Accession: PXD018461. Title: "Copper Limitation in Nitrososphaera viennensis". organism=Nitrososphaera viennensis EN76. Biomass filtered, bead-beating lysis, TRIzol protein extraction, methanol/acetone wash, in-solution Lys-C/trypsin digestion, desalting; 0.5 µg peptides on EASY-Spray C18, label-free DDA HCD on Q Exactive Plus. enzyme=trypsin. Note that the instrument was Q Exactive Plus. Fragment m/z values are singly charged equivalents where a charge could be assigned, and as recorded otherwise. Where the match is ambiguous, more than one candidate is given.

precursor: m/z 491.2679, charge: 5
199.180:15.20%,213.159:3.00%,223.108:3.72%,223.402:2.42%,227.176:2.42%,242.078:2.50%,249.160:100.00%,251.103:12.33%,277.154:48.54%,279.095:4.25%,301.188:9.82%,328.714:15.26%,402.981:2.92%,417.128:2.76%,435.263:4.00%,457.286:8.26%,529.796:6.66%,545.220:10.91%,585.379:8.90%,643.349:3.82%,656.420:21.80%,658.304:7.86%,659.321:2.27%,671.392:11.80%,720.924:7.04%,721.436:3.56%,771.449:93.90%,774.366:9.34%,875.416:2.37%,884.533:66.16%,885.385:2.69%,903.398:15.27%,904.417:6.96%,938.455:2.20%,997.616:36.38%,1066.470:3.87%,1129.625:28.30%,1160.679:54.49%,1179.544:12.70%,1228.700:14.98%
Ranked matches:
- LYSGTIKDGDEIYLIDAKRPGK, 0.90
Modified residues: none
Theoretical neutral mass: 2451.3009 Da
Mass error: +0.9 ppm
Backbone bonds with an ion: 10 of 21
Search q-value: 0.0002
Stretches of unproven order: L1-Y2, S3-E11, P20-K22
Assignments:
301.19: y(3)
457.29: y(4)
585.38: y(5)
656.42: y(6)
328.71: y(6)²⁺
771.45: y(7)
884.53: y(8)
997.62: y(9)
1160.68: y(10)
277.15: b(2)
1179.54: b(11)
249.16: a(2)
199.18: internal LI-CO
223.11: internal YS-CO
227.18: internal LI
251.10: internal YS
417.13: internal DGDE